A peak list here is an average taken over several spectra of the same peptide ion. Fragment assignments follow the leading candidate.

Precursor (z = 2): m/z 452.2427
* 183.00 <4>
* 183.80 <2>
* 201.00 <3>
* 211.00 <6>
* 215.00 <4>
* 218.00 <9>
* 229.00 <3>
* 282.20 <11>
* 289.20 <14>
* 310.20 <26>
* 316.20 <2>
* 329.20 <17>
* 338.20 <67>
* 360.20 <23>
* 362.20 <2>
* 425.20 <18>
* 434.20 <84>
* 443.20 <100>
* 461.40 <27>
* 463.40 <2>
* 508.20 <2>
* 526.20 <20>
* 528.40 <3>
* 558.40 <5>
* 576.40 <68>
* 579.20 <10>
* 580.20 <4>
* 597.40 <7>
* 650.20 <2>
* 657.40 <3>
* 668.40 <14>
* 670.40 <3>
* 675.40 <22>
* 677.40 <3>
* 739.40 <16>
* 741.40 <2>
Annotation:
mz,ion
211.00,b2-H2O
218.00,y2
229.00,b2
289.20,y3
310.20,b3-H2O
329.20,y7-H2O++
338.20,y7++
360.20,y4
425.20,b4-H2O
461.40,y5
526.20,b5-H2O
558.40,y6-H2O
576.40,y6
597.40,b6-H2O
657.40,y7-H2O
668.40,b7-H2O
675.40,y7
739.40,b8-H2O
Call: EVVDTAAAK, probability 99%
Molecular formula: C38H66N10O15
Order not fixed by the main ion series: E1-V2, A8-K9

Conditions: The sample was prepared from Danio rerio. Fragmentation = CID. Fragment m/z values are accurate only to about 0.5.